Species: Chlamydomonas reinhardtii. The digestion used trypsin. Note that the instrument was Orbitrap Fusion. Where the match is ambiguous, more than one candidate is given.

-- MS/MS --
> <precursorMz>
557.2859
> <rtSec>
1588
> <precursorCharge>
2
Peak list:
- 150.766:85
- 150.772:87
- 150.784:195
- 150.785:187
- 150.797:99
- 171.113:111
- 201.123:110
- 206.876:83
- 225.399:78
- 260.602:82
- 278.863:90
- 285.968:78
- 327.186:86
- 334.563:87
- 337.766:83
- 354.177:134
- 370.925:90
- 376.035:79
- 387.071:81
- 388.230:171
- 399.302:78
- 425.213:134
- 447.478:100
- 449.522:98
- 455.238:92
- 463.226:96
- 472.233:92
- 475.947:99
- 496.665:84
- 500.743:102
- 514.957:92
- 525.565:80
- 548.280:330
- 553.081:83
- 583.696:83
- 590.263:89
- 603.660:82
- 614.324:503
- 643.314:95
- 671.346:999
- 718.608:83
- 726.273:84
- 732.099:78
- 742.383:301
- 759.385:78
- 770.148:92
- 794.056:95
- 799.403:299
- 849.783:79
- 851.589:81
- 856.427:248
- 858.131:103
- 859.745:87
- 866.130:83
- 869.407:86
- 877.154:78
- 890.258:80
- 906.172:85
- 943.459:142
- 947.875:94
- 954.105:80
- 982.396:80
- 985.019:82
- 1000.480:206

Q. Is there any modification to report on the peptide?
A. No, nothing to report.

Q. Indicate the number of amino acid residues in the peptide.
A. 13 residues in total.

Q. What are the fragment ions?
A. 388.23 is y4, 614.32 is y6, 671.35 is y7, 742.38 is y8, 799.40 is y9, 856.43 is y10, 943.46 is y11, 472.23 is y11^2, 1000.48 is y12, 500.74 is y12^2, 171.11 is b2, 463.23 is y11-H2O^2, 354.18 is b5-H2O, 425.21 is b6-H2O, 548.28 is precursor-H2O^2

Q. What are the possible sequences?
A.
#1 LGSGGAGPEAAAR: 99%